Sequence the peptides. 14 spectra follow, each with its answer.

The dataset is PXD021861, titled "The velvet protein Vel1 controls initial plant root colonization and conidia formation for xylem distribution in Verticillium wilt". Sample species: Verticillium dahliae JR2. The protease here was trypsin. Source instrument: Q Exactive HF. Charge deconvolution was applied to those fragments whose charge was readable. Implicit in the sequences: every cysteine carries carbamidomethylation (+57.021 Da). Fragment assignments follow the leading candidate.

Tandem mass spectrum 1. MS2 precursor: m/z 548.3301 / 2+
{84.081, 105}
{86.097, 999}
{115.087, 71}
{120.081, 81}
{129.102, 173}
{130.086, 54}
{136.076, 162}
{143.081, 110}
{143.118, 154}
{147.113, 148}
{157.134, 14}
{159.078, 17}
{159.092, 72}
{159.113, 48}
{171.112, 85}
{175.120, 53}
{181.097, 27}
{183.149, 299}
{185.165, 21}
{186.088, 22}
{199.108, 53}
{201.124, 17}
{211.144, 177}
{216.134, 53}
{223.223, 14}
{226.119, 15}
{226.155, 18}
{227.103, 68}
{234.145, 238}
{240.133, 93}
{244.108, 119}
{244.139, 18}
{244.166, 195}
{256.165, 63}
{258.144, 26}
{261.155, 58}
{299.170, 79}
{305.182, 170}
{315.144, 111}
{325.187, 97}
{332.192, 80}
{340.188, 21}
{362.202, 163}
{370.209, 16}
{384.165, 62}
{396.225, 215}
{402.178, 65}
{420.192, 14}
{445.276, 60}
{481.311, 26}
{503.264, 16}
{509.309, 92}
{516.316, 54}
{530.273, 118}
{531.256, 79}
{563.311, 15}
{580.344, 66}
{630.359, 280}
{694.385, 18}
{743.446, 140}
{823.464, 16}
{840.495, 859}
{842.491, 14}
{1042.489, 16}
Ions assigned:
86.10 → L/I immonium
840.50 → y8
183.15 → internal IP-CO
630.36 → y6
396.23 → internal PINA
211.14 → internal IP
129.10 → y1-H2O
147.11 → y1
743.45 → y7
143.08 → b2
84.08 → K-NH3 immonium
325.19 → internal PIN
509.31 → internal PINAL
332.19 → y3
299.17 → internal INA
115.09 → a2
580.34 → b6
256.17 → b3
445.28 → y4
261.16 → y2
516.32 → y5
130.09 → y1-NH3
186.09 → internal NA
823.46 → y8-NH3
370.21 → internal NALA
Peptide call: AAIPINALANK
Match confidence: confident, 99%
Mods: none
Explained intensity: 63%
Order not fixed by the main ion series: none

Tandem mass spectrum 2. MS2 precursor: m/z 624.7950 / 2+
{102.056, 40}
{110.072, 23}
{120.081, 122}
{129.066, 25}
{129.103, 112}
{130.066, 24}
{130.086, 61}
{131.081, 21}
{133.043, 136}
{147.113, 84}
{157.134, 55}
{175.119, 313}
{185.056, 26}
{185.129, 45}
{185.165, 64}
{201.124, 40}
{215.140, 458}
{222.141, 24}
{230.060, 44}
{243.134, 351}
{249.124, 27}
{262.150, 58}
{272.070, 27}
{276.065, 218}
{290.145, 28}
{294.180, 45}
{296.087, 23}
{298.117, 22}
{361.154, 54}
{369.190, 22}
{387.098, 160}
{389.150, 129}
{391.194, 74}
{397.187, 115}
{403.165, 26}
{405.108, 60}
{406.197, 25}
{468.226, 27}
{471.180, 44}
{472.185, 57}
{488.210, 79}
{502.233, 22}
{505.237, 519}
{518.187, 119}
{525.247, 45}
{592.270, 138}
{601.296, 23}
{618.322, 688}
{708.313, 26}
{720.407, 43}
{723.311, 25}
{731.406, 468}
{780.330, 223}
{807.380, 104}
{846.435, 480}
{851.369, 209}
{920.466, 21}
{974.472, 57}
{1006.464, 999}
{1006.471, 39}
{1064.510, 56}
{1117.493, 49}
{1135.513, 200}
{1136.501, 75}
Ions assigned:
1006.46 → y8
618.32 → y5
505.24 → y4
846.44 → y7
731.41 → y6
215.14 → a2
243.13 → b2
175.12 → y1
276.07 → internal CD
1135.51 → y9
387.10 → internal ECD-H2O
133.04 → C(cam) immonium
389.15 → internal CDI
488.21 → y4-NH3
391.19 → y3
405.11 → internal ECD
1117.49 → y9-H2O
102.06 → E immonium
290.15 → y2
403.17 → b3
601.30 → y5-NH3
502.23 → internal CDII
Peptide call: IECDIINTDR
Match confidence: confident, 99%
Mods: only the fixed ones
Explained intensity: 69%
Order not fixed by the main ion series: none

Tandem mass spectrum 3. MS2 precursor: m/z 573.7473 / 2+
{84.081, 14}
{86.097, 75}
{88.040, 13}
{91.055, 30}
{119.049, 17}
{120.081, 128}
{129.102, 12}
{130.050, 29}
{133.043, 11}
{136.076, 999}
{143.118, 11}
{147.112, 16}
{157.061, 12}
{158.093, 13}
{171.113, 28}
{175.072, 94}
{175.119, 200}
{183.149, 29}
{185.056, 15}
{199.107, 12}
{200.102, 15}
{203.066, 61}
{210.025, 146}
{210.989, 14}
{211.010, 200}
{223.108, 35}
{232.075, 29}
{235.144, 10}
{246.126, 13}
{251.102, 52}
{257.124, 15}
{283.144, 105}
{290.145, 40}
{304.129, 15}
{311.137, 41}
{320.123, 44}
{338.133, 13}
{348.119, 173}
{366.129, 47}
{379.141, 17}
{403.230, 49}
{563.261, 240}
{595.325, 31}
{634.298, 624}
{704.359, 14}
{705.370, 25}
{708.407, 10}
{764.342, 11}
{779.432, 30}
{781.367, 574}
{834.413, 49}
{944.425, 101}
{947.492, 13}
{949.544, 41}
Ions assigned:
136.08 → Y immonium
634.30 → y5
781.37 → y6
563.26 → y4
175.12 → y1
348.12 → b3-H2O
120.08 → F immonium
283.14 → internal YF-CO
944.43 → y7
175.07 → a2
86.10 → L/I immonium
203.07 → b2
251.10 → internal SY
403.23 → y3
366.13 → b3
311.14 → internal YF
290.15 → y2
223.11 → internal SY-CO
232.08 → internal AC
379.14 → internal FAC
185.06 → b2-H2O
158.09 → y1-NH3
338.13 → a3
88.04 → a1
764.34 → y6-NH3
133.04 → C(cam) immonium
Peptide call: DSYFACLDR
Match confidence: confident, 99%
Mods: only the fixed ones
Explained intensity: 81%
Order not fixed by the main ion series: D1-S2

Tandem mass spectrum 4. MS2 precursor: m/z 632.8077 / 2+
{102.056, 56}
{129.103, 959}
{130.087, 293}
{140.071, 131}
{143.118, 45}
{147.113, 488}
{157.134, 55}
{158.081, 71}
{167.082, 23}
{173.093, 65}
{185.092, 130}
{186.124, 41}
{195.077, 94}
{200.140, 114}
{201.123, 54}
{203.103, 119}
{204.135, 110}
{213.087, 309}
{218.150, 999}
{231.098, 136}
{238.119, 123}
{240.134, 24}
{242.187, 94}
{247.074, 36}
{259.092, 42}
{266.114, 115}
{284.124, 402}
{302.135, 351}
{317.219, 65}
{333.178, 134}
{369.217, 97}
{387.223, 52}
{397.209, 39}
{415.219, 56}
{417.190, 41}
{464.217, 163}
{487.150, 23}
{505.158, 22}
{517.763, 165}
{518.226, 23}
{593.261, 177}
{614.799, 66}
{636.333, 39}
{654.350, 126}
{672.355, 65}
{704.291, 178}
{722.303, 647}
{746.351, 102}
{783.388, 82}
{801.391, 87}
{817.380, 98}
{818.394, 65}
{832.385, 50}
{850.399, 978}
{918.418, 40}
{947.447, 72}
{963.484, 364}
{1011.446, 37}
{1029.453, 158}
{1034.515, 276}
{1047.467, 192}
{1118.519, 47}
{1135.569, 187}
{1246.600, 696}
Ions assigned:
218.15 → y2
850.40 → y7
129.10 → y1-H2O
722.30 → y6
147.11 → y1
284.12 → b3-H2O
963.48 → y8
302.14 → b3
213.09 → b2-H2O
130.09 → y1-NH3
1034.52 → y9
1047.47 → b9
1135.57 → y10
704.29 → y6-H2O
593.26 → y5
517.76 → y9(2+)
464.22 → y4
1029.45 → b9-H2O
231.10 → b2
333.18 → y3
654.35 → b6-H2O
203.10 → a2
200.14 → y2-H2O
242.19 → internal LK
783.39 → b7-H2O
672.36 → b6
173.09 → internal TA
102.06 → a1
415.22 → b4
201.12 → y2-NH3
387.22 → a4
832.39 → y7-H2O
259.09 → internal EE
417.19 → y7-NH3(2+)
397.21 → b4-H2O
247.07 → internal MD
518.23 → internal KEEM
505.16 → internal EEMD
Peptide call: ETALKEEMDAK
Match confidence: confident, 99%
Mods: none
Explained intensity: 78%
Order not fixed by the main ion series: none

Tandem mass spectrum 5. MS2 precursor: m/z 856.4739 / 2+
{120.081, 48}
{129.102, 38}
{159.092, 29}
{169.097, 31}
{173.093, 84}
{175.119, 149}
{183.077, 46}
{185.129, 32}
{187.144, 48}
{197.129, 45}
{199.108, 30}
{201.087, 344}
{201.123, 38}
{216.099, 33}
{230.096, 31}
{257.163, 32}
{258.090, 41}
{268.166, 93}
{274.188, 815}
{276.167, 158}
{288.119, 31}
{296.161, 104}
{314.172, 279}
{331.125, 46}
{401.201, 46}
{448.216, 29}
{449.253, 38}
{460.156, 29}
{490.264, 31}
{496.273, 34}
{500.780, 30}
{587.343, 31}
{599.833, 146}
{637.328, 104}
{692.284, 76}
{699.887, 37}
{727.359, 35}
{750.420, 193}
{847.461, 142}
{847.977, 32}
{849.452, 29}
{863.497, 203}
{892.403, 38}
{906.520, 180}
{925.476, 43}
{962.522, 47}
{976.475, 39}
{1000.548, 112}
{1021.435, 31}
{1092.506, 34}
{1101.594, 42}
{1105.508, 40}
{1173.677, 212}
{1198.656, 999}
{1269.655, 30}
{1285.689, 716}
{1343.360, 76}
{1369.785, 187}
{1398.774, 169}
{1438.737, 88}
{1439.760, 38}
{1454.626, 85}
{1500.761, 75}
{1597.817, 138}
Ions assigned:
1198.66 → y10
274.19 → y2
1285.69 → y11
201.09 → b2
314.17 → b3
863.50 → y7
750.42 → y6
1398.77 → y12
175.12 → y1
599.83 → y10(2+)
847.46 → parent-H2O(2+)
1000.55 → y8
296.16 → b3-H2O
637.33 → y5
1438.74 → b13
173.09 → a2
120.08 → F immonium
962.52 → b9
183.08 → b2-H2O
1101.59 → y9
449.25 → internal PTHL
201.12 → internal LS
699.89 → y12(2+)
496.27 → b5-H2O
257.16 → y2-NH3
185.13 → internal AL
490.26 → y4
500.78 → y8(2+)
199.11 → internal PT
849.45 → b8
Peptide call: EALLSPTHLLFTDVR
Match confidence: confident, 99%
Mods: none
Explained intensity: 71%
Order not fixed by the main ion series: E1-A2, T12-D13

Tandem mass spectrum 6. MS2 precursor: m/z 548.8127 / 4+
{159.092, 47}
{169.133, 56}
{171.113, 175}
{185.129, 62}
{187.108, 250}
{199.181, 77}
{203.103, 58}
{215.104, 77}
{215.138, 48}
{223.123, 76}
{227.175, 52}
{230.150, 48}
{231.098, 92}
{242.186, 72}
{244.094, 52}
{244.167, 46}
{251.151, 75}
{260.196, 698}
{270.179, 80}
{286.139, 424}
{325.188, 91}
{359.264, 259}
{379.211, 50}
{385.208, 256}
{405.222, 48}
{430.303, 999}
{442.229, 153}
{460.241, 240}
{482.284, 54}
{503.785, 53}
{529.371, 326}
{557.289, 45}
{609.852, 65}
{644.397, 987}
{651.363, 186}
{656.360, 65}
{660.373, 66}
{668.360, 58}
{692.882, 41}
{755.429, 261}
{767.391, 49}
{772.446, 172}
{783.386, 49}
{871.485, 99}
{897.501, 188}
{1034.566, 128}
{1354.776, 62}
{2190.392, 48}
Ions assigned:
430.30 → y4
644.40 → y6
260.20 → y2
286.14 → internal DVA
529.37 → y5
755.43 → y7-NH3
359.26 → y3
385.21 → internal DVAV
187.11 → internal DV-CO
460.24 → b4
897.50 → b8
651.36 → b12-H2O(2+)
171.11 → internal VA
772.45 → y7
442.23 → b4-H2O
1034.57 → b9
231.10 → internal TE
325.19 → internal PVQ
270.18 → internal VAV
215.10 → internal DV
251.15 → internal LH
242.19 → y2-H2O
660.37 → b12(2+)
609.85 → b11(2+)
656.36 → b6
185.13 → internal LA
203.10 → internal TT
244.09 → internal QD
379.21 → internal QLH
767.39 → b7-NH3
230.15 → b2
557.29 → b5
Peptide call: KTETPVQLHLATTQDVAVLK
Match confidence: confident, 99%
Mods: none
Explained intensity: 88%
Order not fixed by the main ion series: K1-T2, E3-T4, Q7-L8, L10-A11, L19-K20

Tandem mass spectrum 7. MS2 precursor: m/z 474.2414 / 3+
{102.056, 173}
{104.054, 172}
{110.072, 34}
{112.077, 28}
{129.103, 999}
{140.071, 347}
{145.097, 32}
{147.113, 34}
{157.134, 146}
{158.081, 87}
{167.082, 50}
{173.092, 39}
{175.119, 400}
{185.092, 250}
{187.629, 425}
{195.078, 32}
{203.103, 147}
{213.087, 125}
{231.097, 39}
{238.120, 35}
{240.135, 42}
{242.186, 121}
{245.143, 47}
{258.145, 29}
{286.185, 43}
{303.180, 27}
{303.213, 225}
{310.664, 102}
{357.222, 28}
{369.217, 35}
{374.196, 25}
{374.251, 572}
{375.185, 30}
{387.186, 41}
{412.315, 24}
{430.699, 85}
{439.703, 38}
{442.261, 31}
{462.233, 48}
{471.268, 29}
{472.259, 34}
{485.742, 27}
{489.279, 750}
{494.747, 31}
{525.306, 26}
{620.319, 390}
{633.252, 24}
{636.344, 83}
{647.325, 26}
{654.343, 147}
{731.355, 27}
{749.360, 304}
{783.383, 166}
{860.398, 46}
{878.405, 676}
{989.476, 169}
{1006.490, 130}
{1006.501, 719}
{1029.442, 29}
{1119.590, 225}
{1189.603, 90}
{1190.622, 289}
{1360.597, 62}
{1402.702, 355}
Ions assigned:
489.28 → y4
1006.50 → y8
878.41 → y7
374.25 → y3
187.63 → y3(2+)
175.12 → y1
620.32 → y5
749.36 → y6
1190.62 → y10
1119.59 → y9
303.21 → y2
102.06 → a1
104.05 → M immonium
989.48 → y8-NH3
783.38 → b7-H2O
203.10 → a2
654.34 → b6-H2O
213.09 → b2-H2O
242.19 → internal LK
310.66 → y5(2+)
430.70 → y7-H2O(2+)
245.14 → y4(2+)
860.40 → y7-H2O
286.19 → y2-NH3
240.14 → internal KE-H2O
387.19 → internal KEE
231.10 → b2
173.09 → internal TA
439.70 → y7(2+)
145.10 → internal TA-CO
494.75 → y8-H2O(2+)
375.19 → y6(2+)
471.27 → y4-H2O
258.15 → internal KE
357.22 → y3-NH3
731.36 → y6-H2O
525.31 → b5-H2O
Peptide call: ETALKEEMDAKR
Match confidence: confident, 99%
Mods: none
Explained intensity: 69%
Order not fixed by the main ion series: E1-T2

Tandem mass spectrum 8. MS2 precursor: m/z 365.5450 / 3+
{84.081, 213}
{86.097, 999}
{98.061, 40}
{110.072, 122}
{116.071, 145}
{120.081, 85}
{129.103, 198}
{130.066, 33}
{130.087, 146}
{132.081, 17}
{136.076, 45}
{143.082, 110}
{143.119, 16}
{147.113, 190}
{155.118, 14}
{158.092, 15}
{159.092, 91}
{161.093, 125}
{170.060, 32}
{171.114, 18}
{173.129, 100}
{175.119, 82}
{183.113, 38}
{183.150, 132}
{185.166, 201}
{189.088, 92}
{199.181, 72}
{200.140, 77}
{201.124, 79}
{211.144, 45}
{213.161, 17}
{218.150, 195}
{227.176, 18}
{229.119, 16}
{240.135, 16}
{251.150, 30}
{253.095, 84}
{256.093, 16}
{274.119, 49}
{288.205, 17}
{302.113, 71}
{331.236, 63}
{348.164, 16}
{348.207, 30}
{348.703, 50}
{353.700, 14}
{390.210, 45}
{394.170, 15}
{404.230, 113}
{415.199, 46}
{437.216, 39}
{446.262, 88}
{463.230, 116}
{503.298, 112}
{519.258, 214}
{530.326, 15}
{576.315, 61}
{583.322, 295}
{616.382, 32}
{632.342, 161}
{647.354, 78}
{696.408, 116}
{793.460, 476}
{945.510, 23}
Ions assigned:
86.10 → L/I immonium
793.46 → y7
583.32 → y5
84.08 → K-NH3 immonium
129.10 → y1-H2O
218.15 → y2
147.11 → y1
130.09 → y1-NH3
183.15 → internal PL-CO
161.09 → internal ST-CO
110.07 → H immonium
463.23 → internal PLHD
696.41 → y6
173.13 → a2
189.09 → internal ST
446.26 → y4
253.10 → internal HD
201.12 → b2
647.35 → internal PLHDLA
200.14 → y2-H2O
331.24 → y3
576.32 → internal PLHDL
348.70 → y6(2+)
211.14 → internal PL
437.22 → internal HDLA
183.11 → b2-H2O
251.15 → internal LH
348.21 → internal PLH
229.12 → internal DL
Peptide call: ISTPLHDLAK
Match confidence: confident, 99%
Mods: none
Explained intensity: 68%
Order not fixed by the main ion series: I1-S2

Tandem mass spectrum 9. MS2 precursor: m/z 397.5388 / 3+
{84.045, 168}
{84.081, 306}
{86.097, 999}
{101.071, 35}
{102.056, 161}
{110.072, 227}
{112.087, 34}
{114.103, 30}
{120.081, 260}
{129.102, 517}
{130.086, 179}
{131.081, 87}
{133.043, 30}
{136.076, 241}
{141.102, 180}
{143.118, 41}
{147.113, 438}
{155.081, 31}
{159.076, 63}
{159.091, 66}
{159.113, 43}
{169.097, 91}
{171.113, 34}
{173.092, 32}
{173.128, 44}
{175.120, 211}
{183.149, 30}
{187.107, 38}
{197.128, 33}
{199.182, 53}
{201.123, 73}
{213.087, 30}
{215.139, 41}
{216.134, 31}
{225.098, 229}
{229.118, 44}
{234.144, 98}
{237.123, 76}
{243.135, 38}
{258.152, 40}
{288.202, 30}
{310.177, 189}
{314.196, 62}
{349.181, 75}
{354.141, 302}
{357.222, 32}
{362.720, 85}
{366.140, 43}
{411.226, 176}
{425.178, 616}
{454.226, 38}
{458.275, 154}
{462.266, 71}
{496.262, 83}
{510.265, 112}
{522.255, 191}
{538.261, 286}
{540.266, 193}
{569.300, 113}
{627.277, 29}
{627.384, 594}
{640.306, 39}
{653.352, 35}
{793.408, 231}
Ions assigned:
86.10 → L/I immonium
425.18 → b4
129.10 → y1-H2O
147.11 → y1
84.08 → K-NH3 immonium
354.14 → b3
538.26 → b5
136.08 → Y immonium
225.10 → b2
110.07 → H immonium
540.27 → y4
522.26 → y4-H2O
310.18 → y2
130.09 → y1-NH3
411.23 → y3
84.05 → E-H2O immonium
102.06 → E immonium
510.27 → a5
215.14 → internal LE-CO
243.14 → internal LE
653.35 → y5
Peptide call: SHEALLETYK
Match confidence: confident, 99%
Mods: none
Explained intensity: 61%
Order not fixed by the main ion series: S1-H2

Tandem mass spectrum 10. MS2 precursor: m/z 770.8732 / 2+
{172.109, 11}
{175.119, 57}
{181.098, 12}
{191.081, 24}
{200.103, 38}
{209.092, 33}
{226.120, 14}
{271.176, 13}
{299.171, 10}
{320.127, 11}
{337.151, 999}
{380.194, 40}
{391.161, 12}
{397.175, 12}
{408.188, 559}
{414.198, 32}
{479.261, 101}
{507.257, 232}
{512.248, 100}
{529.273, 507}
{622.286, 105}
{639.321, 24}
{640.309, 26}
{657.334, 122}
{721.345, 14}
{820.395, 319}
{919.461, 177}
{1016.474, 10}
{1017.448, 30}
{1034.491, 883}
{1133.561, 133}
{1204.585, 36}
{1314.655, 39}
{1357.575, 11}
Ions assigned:
337.15 → b3
1034.49 → y8
408.19 → b4
529.27 → y4
820.40 → y6
507.26 → b5
919.46 → y7
1133.56 → y9
657.33 → y5
622.29 → b6
479.26 → a5
512.25 → y4-NH3
175.12 → y1
380.19 → a4
1314.66 → y11-H2O
200.10 → internal QA
1204.59 → y10
209.09 → b2
414.20 → internal QAVD
640.31 → y5-NH3
639.32 → y5-H2O
191.08 → b2-H2O
721.35 → b7
226.12 → internal PQ
391.16 → b4-NH3
181.10 → a2
320.13 → b3-NH3
172.11 → internal QA-CO
1016.47 → y8-H2O
299.17 → internal QAV
Peptide call: [Gln->pyro-Glu]-QPQAVDVYQPQER
Match confidence: confident, 99%
Mods: cyclisation to pyroglutamate on the N-terminus
Explained intensity: 99%
Order not fixed by the main ion series: Q1-P2, P10-E12

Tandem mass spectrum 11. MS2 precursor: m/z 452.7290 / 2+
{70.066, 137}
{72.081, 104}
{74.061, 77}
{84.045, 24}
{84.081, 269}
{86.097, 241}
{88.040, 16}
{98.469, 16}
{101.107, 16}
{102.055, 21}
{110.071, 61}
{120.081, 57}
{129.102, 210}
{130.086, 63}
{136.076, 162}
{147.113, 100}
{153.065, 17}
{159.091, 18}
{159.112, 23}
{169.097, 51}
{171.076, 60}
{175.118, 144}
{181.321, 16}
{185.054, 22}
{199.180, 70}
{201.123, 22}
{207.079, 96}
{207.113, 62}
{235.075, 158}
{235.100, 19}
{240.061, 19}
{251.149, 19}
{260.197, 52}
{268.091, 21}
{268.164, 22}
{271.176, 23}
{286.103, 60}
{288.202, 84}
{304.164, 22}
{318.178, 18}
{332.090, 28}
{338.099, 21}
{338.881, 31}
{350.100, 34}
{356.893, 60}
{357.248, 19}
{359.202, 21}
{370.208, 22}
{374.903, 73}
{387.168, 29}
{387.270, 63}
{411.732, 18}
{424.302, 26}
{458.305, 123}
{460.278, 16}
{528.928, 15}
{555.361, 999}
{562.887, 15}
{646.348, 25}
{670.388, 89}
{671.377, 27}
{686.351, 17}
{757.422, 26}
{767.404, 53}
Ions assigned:
555.36 → y5
86.10 → L/I immonium
235.08 → b2
175.12 → y1
70.07 → P immonium
458.31 → y4
72.08 → V immonium
207.08 → a2
670.39 → y6
288.20 → y2
387.27 → y3
171.08 → b2-CH4SO
286.10 → b3-CH4SO
169.10 → internal PA
350.10 → b3
332.09 → b3-H2O
757.42 → y7
271.18 → y2-NH3
268.16 → internal PAV
370.21 → y7-H2O(2+)
88.04 → D immonium
Peptide call: M[Oxidation]SDPAVIR
Match confidence: probable, 90%
Mods: oxidation on M1
Explained intensity: 57%
Order not fixed by the main ion series: none

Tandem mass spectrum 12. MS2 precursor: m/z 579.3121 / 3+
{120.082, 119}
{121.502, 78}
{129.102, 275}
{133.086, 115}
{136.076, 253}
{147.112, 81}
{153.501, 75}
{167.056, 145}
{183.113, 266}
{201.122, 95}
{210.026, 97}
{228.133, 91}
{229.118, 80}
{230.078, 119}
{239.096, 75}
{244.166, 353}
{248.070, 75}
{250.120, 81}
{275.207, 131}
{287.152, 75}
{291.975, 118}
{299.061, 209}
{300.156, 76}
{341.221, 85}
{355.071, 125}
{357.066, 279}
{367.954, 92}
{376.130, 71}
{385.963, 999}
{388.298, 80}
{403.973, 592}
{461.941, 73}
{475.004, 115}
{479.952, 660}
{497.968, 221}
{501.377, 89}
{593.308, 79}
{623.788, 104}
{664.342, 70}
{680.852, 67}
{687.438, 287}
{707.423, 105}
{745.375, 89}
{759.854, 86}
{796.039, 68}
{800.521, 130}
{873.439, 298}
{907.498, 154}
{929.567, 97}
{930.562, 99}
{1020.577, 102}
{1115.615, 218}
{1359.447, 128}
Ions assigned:
244.17 → y2
129.10 → y1-H2O
907.50 → y9
707.42 → y7
1020.58 → y10
147.11 → y1
248.07 → b2
376.13 → b3
Peptide call: SCQVQLLAEGVHGIPK
Match confidence: probable, 90%
Mods: only the fixed ones
Explained intensity: 14%
Order not fixed by the main ion series: S1-C2, V4-L6, A8-E9, G10-I14

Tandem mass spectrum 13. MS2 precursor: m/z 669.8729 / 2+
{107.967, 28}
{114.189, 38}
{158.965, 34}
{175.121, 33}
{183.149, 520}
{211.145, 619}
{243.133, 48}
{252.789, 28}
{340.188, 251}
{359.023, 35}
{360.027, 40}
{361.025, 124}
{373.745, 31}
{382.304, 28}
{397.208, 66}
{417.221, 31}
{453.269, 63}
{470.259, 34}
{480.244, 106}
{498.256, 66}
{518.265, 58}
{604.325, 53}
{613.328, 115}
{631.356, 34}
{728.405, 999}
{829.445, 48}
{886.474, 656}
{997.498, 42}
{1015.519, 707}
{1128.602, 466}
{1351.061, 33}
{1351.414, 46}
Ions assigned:
728.41 → y6
1015.52 → y9
886.47 → y8
211.15 → b2
183.15 → a2
1128.60 → y10
340.19 → internal PLE
613.33 → y11(2+)
498.26 → internal PLEGT
397.21 → internal PLEG
453.27 → b4
518.27 → y4
604.33 → y11-H2O(2+)
243.13 → internal LE
829.45 → y7
997.50 → y9-H2O
631.36 → y5
175.12 → y1
417.22 → y3
Peptide call: IPLEGTPITNQR
Match confidence: confident, 99%
Mods: none
Explained intensity: 89%
Order not fixed by the main ion series: N10-Q11

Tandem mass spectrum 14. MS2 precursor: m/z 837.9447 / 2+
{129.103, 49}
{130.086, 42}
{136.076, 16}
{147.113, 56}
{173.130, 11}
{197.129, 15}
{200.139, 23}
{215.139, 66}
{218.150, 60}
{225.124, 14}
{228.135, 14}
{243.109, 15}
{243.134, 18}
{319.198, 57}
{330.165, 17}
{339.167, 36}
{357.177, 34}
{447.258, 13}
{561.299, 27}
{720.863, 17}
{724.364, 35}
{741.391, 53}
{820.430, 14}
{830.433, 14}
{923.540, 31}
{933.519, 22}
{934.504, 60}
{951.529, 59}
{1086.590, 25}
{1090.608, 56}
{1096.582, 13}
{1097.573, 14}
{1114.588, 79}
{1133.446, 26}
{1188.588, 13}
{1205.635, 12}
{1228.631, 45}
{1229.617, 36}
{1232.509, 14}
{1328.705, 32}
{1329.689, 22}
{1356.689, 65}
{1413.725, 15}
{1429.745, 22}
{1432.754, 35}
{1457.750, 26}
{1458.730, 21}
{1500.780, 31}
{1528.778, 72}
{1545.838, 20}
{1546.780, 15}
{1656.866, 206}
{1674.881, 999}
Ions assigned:
1674.88 → parent
1114.59 → b9
1528.78 → b13
215.14 → a2
1356.69 → b11
934.50 → y8
218.15 → y2
951.53 → b8
319.20 → y3
1090.61 → y9
147.11 → y1
741.39 → b6
129.10 → y1-H2O
1228.63 → b10
130.09 → y1-NH3
339.17 → b3-H2O
1432.75 → y12
724.36 → y6
357.18 → b3
1328.71 → a11
1500.78 → a13
561.30 → y5
1457.75 → b12
1086.59 → a9
200.14 → y2-H2O
1429.75 → a12
933.52 → b8-H2O
1545.84 → y13
243.13 → b2
720.86 → b12-NH3(2+)
136.08 → Y immonium
243.11 → internal NQ
1097.57 → b9-NH3
225.12 → b2-H2O
820.43 → b7-H2O
228.14 → internal LN
1096.58 → b9-H2O
447.26 → y4
1205.64 → y10
Peptide call: ELNLDRPIYNQTAK
Match confidence: confident, 99%
Mods: none
Explained intensity: 84%
Order not fixed by the main ion series: P7-I8